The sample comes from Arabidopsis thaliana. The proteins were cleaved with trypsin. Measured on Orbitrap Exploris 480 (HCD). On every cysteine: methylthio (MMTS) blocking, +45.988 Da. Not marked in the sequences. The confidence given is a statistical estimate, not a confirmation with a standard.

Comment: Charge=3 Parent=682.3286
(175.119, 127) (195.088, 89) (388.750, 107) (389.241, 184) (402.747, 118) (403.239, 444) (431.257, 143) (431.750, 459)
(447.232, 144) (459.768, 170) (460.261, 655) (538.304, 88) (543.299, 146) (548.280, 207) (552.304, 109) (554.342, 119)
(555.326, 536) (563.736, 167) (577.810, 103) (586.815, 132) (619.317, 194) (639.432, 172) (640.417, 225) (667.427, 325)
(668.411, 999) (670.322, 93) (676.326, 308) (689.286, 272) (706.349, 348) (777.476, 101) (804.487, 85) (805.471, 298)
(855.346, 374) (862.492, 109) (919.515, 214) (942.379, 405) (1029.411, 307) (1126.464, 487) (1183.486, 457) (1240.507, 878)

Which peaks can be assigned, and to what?
175.119: y1 +R, 447.232: y4 +GTN, 548.280: y5 +T, 619.317: y6 +A, 706.349: y7 +S, 855.346: y8 +C, 942.379: y9 +S, 1029.411: y10 +S, 1126.464: y11 +P, 563.736: y11^2, 1183.486: y12 +G, 1240.507: y13 +G, 689.286: y14^2 +H, 555.326: b5, 668.411: b6 +L, 805.471: b7 +H, 403.239: b7^2, 862.492: b8 +G, 431.750: b8^2, 919.515: b9 +G, 460.261: b9^2, 552.304: b11^2 +PS, 670.322: b13^2 +SC, 538.304: b5-NH3, 543.299: b11-H2O^2, 586.815: b12-H2O^2, 640.417: a6, 777.476: a7, 676.326: prec-H2O^3, 195.088: internal HG

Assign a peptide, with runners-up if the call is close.
RVLGQ(+0.98)LHGGPSSCSATGTNR (probable)